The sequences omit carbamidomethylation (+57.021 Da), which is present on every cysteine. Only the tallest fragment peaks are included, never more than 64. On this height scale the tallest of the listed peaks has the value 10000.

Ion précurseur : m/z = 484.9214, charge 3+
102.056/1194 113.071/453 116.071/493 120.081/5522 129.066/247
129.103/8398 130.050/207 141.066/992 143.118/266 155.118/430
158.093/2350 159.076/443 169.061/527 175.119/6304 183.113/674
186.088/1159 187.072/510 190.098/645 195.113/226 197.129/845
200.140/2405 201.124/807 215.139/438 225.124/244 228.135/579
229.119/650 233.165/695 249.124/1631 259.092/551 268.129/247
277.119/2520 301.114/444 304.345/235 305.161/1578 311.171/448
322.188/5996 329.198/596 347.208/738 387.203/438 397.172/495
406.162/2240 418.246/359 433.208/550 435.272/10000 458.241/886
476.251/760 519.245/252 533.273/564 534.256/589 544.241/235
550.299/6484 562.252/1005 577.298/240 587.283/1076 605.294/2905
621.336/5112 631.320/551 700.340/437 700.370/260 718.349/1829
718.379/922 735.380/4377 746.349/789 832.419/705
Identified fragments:
ion	m/z
y1	175.119
y2	322.188
y3	435.272
y4	550.299
y5	621.336
y5++	311.171
y6	735.380
b2	200.140
b3	347.208
b4	476.251
b5	605.294
b6	718.379
b7	832.419
y1-NH3	158.093
y2-NH3	305.161
y3-NH3	418.246
y4-NH3	533.273
y6-NH3	718.349
b2-NH3	183.113
b3-H2O	329.198
b4-H2O	458.241
b5-H2O	587.283
b6-H2O	700.370
a5	577.298
AD-CO internal	159.076
NA internal	186.088
AD internal	187.072
DL-CO internal	201.124
IN internal	228.135
DL internal	229.119
FE-CO internal	249.124
EE internal	259.092
FE internal	277.119
NAD internal	301.114
FEE internal	406.162
FEEI internal	519.245
KFEE internal	534.256
imm(E)	102.056
imm(F)	120.081
Sequences that fit:
1. AKFEEINADLFR	firm
Modifications: none
Molecular formula: C66H101N17O20
Calculated monoisotopic mass: 1451.7409 Da
Bond coverage: 10 of 11
Precursor neutral mass: 1451.742 Da
Residues the ladder does not order: A1-K2

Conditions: Proteins were digested with trypsin. These spectra were measured on Q Exactive.